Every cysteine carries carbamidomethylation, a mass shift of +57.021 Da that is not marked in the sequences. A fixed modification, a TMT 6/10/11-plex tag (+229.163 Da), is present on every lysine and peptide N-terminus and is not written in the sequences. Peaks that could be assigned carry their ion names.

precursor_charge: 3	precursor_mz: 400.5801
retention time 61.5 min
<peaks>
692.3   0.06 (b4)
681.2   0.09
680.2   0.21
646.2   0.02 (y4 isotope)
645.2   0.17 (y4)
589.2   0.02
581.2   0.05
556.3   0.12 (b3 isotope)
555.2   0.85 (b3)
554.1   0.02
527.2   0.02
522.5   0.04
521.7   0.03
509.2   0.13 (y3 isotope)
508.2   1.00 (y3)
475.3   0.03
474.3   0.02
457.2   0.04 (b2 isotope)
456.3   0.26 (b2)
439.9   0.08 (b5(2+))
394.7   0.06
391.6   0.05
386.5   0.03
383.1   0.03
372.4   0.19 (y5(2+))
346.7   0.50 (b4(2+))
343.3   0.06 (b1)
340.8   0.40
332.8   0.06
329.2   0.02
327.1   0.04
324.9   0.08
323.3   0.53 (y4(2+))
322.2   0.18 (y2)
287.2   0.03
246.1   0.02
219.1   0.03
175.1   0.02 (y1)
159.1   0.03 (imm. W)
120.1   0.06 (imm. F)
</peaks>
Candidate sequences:
  LIVHWFR (0.99)
Modified residues: only the fixed ones
Calculated mass: 1198.7178 Da
Precursor mass error: +0.6 ppm
Intensity explained: 76%
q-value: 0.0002
From protein: Vacuolar protein sorting-associated protein 11 homolog (Vps11, Q91W86)
Organism: Mus musculus

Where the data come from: The sample originates from Mus musculus. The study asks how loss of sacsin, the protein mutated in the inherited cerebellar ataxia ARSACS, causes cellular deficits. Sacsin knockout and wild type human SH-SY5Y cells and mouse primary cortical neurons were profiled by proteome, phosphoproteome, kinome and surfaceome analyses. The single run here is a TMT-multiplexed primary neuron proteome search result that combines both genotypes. Enzymatic digestion was performed using trypsin. Fragmentation by CID. Low-resolution MS/MS; allow 0.5 m/z on fragment masses.